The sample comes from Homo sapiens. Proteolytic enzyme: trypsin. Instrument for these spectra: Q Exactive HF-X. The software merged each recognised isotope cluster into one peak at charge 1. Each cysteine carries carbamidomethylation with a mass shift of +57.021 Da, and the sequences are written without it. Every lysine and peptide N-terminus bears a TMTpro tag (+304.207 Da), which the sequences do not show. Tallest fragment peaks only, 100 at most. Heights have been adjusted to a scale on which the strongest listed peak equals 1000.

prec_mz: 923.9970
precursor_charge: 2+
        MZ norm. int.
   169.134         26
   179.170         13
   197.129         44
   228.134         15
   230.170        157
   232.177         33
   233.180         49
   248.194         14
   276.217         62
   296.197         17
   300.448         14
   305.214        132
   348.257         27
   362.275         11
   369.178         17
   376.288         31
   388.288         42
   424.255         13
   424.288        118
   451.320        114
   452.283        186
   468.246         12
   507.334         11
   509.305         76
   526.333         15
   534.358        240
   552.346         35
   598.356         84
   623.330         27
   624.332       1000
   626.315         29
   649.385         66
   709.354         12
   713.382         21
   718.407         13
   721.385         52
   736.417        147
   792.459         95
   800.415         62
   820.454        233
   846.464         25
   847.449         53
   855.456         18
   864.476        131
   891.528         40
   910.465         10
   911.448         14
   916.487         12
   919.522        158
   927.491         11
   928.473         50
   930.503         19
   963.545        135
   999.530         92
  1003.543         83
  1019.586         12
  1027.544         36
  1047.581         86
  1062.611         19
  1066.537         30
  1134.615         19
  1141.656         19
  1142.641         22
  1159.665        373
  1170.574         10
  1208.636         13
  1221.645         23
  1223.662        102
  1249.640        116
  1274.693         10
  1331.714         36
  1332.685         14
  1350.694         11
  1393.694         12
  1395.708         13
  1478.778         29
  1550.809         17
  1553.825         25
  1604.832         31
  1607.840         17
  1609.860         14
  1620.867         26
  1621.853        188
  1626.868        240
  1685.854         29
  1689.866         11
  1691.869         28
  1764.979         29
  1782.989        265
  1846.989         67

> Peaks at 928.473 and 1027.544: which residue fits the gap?
The observed gap, 99.071, agrees with the residue mass of valine (V), 99.068.

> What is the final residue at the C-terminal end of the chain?
K, lysine.

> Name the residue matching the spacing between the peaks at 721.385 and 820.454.
Gap of 99.069 observed, consistent with residue mass 99.068 for valine (V).

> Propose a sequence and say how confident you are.
1. FGDPVVQSDM(ox)K (prob. 99%)

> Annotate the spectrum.
internal PV-CO (169.134), internal PV (197.129), internal VQ (228.134), internal PVV (296.197), intact tag (305.214), internal GDPV (369.178), internal PVVQ (424.255), a1 (424.288), y1 (451.320), b1 (452.283), b2 (509.305), y2-CH4SO (534.358), y2 (598.356), b3 (624.332), internal PVVQSD (626.315), y3-CH4SO (649.385), y3 (713.382), b4 (721.385), y4-CH4SO (736.417), a5 (792.459), y4 (800.415), b5 (820.454), y5-CH4SO (864.476), a6 (891.528), y5-H2O (910.465), y5-NH3 (911.448), b6 (919.522), y5 (928.473), y6-CH4SO (963.545), a7 (1019.586), y6 (1027.544), b7 (1047.581), y7-CH4SO (1062.611), b8 (1134.615), y8-CH4SO (1159.665), a9 (1221.645), y8 (1223.662), b9 (1249.640), y9-CH4SO (1274.693), y10-CH4SO (1331.714), b10-CH4SO (1332.685), y10 (1395.708), precursor (1846.989)

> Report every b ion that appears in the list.
b1, b2, b3, b4, b5, b6, b7, b8 and b9.

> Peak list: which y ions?
y1, y2, y3, y4, y5, y6, y8 and y10.